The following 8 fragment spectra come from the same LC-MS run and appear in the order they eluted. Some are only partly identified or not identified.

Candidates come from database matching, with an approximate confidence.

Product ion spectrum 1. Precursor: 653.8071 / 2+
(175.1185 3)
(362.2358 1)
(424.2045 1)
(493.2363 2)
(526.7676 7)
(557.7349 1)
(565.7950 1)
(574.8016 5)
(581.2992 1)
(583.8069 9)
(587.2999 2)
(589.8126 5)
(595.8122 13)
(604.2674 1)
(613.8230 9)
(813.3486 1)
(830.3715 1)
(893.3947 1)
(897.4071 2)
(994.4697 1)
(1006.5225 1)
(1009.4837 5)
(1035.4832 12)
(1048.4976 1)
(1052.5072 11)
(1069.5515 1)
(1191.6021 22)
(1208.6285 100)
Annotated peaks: 175.1185 y1; 493.2363 y5; 362.2358 b1; 604.2674 y6-H2O; 424.2045 y8-H3PO4^2
Putative IDs:
1. [+304.2071]-GS[+79.9663]RESSGSR (confidence 0.70)
2. [+304.2071]-GSRESS[+79.9663]GSR (confidence 0.10)
3. [+304.2071]-GSRES[+79.9663]SGSR (confidence 0.05)
4. [+304.2071]-GSRESSGS[+79.9663]R (confidence 0.05)
The peaks do not settle the modification site.

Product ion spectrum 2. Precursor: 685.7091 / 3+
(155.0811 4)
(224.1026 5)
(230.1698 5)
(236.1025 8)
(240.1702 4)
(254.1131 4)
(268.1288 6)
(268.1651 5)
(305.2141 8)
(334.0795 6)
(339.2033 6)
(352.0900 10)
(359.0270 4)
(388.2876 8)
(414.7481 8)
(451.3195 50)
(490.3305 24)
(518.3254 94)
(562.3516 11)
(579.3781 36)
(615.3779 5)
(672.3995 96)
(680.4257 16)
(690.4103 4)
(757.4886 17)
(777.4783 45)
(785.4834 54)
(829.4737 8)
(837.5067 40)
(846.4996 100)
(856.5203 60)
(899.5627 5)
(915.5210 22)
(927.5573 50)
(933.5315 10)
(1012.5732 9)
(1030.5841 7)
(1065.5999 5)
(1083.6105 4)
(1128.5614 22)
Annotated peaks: 451.3195 y1; 579.3781 y2; 680.4257 y3; 777.4783 y4; 1128.5614 y7; 518.3254 b2; 615.3779 b3; 672.3995 b4; 785.4834 b5; 856.5203 b6; 927.5573 b7; 562.3516 y2-NH3; 846.4996 y5-H3PO4; 933.5315 y6-H3PO4; 1030.5841 y7-H3PO4; 490.3305 a2; 757.4886 a5; 899.5627 a7; 155.0811 internal PG; 268.1651 internal PGL; 334.0795 internal PSS[+79.9663]-H2O; 339.2033 internal PGLA; 352.0900 internal PSS[+79.9663]; 305.2141 whole tag
Putative IDs:
1. [+304.2071]-NVPGLAAPSS[+79.9663]PTQK[+304.2071] (confidence 0.90)
2. [+304.2071]-NVPGLAAPS[+79.9663]SPTQK[+304.2071] (confidence 0.05)
The peaks do not settle the modification site.
Matched intensity: 84%
Bond coverage: 10 of 13

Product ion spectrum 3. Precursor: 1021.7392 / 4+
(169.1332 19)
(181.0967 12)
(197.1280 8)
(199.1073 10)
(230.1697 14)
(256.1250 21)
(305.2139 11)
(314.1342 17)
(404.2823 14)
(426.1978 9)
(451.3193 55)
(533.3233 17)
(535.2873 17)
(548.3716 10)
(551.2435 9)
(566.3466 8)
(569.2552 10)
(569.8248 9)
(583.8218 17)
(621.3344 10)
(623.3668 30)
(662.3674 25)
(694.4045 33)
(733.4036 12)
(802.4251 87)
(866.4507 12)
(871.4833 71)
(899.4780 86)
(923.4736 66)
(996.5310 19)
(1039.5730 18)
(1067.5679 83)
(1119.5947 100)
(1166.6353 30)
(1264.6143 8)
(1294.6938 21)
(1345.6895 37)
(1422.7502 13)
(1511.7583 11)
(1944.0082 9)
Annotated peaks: 451.3193 y1; 566.3466 y2; 623.3668 y3; 694.4045 y4; 866.4507 y6; 923.4736 y7; 1119.5947 y9; 1345.6895 y11; 404.2823 b1; 533.3233 b2; 662.3674 b3; 733.4036 b4; 1264.6143 b9; 802.4251 b5-H3PO4; 899.4780 b6-H3PO4; 996.5310 b7-H3PO4; 1067.5679 b8-H3PO4; 1166.6353 b9-H3PO4; 1294.6938 b10-H3PO4; 1422.7502 b11-H3PO4; 169.1332 internal PV-CO; 181.0967 internal PT-H2O; 197.1280 internal PV; 199.1073 internal PT; 314.1342 internal PTD; 426.1978 internal PVGGD; 621.3344 internal PPAVQQ; 305.2139 whole tag
Putative IDs:
1. [+304.2071]-VEEAS[+79.9663]PPAVQQPTDPAS[+79.9663]PTVATTPEPVGGDAGDK[+304.2071] (confidence 0.60)
2. [+304.2071]-VEEAS[+79.9663]PPAVQQPTDPASPTVATT[+79.9663]PEPVGGDAGDK[+304.2071] (confidence 0.20)
3. [+304.2071]-VEEAS[+79.9663]PPAVQQPT[+79.9663]DPASPTVATTPEPVGGDAGDK[+304.2071] (confidence 0.05)
4. [+304.2071]-VEEAS[+79.9663]PPAVQQPTDPASPT[+79.9663]VATTPEPVGGDAGDK[+304.2071] (confidence 0.05)
The peaks do not settle the modification site.

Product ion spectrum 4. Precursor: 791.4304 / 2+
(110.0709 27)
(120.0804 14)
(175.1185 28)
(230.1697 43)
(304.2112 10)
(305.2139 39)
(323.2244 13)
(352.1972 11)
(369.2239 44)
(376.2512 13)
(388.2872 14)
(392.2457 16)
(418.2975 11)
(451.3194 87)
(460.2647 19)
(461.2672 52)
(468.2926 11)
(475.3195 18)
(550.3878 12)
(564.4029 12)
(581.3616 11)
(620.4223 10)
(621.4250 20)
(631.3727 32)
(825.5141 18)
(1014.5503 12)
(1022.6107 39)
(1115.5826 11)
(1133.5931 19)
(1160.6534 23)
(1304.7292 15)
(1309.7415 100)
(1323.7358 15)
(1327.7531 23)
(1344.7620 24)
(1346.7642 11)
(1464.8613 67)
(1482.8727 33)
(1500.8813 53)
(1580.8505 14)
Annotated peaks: 451.3194 y1; 564.4029 y2; 621.4250 y3; 825.5141 y5; 392.2457 b1; 461.2672 b2-H3PO4; 120.0804 immonium F; 305.2139 whole tag
Putative IDs:
1. [+304.2071]-SS[+79.9663]PTGFGIK[+304.2071] (confidence 0.95)
Matched intensity: 25%
Bond coverage: 5 of 8

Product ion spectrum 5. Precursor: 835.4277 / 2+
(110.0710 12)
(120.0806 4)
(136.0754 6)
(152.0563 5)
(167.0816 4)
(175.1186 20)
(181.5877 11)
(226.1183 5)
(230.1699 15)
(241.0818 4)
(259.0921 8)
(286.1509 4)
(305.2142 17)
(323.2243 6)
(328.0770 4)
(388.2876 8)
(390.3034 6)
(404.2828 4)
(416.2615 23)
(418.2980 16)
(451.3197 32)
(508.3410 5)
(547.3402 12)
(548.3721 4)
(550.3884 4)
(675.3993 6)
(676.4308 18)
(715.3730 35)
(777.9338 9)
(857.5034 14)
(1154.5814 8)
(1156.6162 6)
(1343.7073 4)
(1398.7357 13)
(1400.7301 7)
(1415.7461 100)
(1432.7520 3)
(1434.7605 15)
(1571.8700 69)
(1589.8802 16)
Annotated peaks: 175.1186 y1; 416.2615 y3; 715.3730 y6; 418.2980 b1; 547.3402 b2; 675.3993 b3; 286.1509 y2-NH3; 1154.5814 y10-H3PO4; 857.5034 b5-H3PO4; 1156.6162 b8-H3PO4; 390.3034 a1; 305.2142 whole tag
Putative IDs:
1. [+304.2071]-LEQLS[+79.9663]PSDLQR (confidence 0.99)
Matched intensity: 30%
Bond coverage: 6 of 10

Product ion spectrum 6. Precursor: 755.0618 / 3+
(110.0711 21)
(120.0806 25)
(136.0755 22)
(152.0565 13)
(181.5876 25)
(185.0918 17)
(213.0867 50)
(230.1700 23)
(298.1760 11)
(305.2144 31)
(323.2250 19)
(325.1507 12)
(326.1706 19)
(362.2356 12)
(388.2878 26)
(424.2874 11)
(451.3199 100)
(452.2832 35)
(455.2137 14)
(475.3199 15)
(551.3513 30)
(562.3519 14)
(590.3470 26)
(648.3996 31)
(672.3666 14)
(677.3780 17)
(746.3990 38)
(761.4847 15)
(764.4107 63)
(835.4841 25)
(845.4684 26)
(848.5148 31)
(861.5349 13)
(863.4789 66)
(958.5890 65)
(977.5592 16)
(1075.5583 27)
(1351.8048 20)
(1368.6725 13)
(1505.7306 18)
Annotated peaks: 451.3199 y1; 362.2356 b1; 475.3199 b2; 590.3470 b3; 677.3780 b4; 764.4107 b5; 863.4789 b6; 1075.5583 b8; 648.3996 y3-H3PO4; 761.4847 y4-H3PO4; 848.5148 y5-H3PO4; 977.5592 y6-H3PO4; 746.3990 b5-H2O; 845.4684 b6-H2O; 562.3519 a3; 835.4841 a6; 185.0918 internal PD-CO; 213.0867 internal PD; 326.1706 internal PDI; 455.2137 internal PDIE; 305.2144 whole tag
Putative IDs:
1. [+304.2071]-GIDSSVPDIESLS[+79.9663]QK[+304.2071] (confidence 0.98)
Matched intensity: 61%
Bond coverage: 8 of 14

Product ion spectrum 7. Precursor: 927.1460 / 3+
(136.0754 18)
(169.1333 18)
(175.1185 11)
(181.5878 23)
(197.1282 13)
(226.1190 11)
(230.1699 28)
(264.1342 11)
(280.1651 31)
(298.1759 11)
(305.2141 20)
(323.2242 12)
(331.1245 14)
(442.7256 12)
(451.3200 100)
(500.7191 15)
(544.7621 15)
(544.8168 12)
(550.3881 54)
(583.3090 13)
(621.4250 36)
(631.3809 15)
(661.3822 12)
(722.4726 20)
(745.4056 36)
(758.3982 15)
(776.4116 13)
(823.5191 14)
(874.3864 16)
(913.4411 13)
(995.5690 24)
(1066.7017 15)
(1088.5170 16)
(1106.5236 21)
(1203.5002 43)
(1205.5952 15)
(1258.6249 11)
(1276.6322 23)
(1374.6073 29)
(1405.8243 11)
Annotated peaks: 451.3200 y1; 550.3881 y2; 621.4250 y3; 722.4726 y4; 823.5191 y5; 995.5690 y7; 1405.8243 y11; 874.3864 b5; 1374.6073 b11; 661.3822 b4-H3PO4; 776.4116 b5-H3PO4; 1106.5236 b9-H3PO4; 1205.5952 b10-H3PO4; 1276.6322 b11-H3PO4; 169.1333 internal PV-CO; 197.1282 internal PV; 280.1651 internal PVT-H2O; 298.1759 internal PVT; 331.1245 internal DSGA; 583.3090 internal PVTLGD; 305.2141 whole tag
Putative IDs:
1. [+304.2071]-SSS[+79.9663]LDSGADVAPVTLGDTTAVK[+304.2071] (confidence 0.40)
2. [+304.2071]-SS[+79.9663]SLDSGADVAPVTLGDTTAVK[+304.2071] (confidence 0.35)
3. [+304.2071]-S[+79.9663]SSLDSGADVAPVTLGDTTAVK[+304.2071] (confidence 0.25)
The peaks do not settle the modification site.

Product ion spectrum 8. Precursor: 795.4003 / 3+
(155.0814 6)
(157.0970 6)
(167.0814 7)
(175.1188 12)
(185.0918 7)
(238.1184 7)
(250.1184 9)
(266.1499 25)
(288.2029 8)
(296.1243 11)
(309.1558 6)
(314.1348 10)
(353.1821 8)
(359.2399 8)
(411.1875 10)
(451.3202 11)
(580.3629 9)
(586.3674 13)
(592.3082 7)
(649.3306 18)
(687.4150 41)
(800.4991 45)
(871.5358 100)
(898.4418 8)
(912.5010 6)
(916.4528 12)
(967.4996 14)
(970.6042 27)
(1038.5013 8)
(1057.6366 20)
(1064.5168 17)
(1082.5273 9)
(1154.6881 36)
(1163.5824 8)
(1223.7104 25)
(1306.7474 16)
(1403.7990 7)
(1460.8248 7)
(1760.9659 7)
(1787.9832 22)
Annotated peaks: 175.1188 y1; 288.2029 y2; 359.2399 y3; 586.3674 y5; 687.4150 y6; 800.4991 y7; 871.5358 y8; 970.6042 y9; 1057.6366 y10; 1154.6881 y11; 314.1348 b3; 411.1875 b4; 1223.7104 y12-H3PO4; 296.1243 b3-H2O; 155.0814 internal PG; 157.0970 internal SP-CO; 167.0814 internal SP-H2O; 185.0918 internal SP; 266.1499 internal PPA; 353.1821 internal SPPA
Putative IDs:
1. [+42.0106]-SSPPAPGTAGPTS[+79.9663]PSVALTNLALR (confidence 0.95)
Matched intensity: 67%
Bond coverage: 12 of 23

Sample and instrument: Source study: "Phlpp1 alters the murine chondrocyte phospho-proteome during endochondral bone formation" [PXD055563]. The sample originates from Mus musculus. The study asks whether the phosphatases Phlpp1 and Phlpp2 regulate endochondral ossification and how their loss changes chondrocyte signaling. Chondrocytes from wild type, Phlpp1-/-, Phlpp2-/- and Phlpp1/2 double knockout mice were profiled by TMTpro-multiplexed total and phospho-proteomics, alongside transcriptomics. Experimental condition: material: chondrocytes; extract: phosphopeptide enriched (Fe-NTA); fraction: 04. Proteins were proteolysed with trypsin. Acquisition was done on Orbitrap Fusion Lumos.